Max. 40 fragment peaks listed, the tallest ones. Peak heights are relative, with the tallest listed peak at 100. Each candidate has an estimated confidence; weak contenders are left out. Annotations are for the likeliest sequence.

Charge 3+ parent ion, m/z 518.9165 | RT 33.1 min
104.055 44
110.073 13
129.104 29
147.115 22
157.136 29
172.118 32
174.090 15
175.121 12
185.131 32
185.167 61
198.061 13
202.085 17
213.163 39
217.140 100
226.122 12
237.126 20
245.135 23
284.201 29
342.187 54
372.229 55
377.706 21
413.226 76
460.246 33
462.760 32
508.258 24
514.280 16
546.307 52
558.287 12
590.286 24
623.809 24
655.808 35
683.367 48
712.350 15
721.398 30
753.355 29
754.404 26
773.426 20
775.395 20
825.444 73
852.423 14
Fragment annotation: 104.06 is imm M, 129.10 is y1-H2O, 147.12 is y1, 217.14 is a2, 245.14 is b2, 460.25 is y4, 558.29 is y10-CH4SO++, 590.29 is y10++, 623.81 is y11-CH4SO++, 655.81 is y11++, 712.35 is y12++, 773.43 is y7
Top hit: MLMMQM[Oxidation]GQKPSEK
Match confidence: 65%
Could also be: MLMM[Oxidation]QMGQKPSEK [30%]
These differ only in where the modification sits.
Neutral mass: 1553.728 Da

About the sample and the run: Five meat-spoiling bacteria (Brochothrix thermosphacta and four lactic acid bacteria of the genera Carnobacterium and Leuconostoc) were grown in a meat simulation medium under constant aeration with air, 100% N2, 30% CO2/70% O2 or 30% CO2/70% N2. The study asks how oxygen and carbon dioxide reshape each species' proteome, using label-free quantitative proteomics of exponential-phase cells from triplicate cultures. Sample conditions: material: bacterial cells; medium: meat simulation medium; time: exponential growth phase. Digestion of the proteins employed trypsin. Spectra were recorded on Q Exactive HF-X using HCD fragmentation.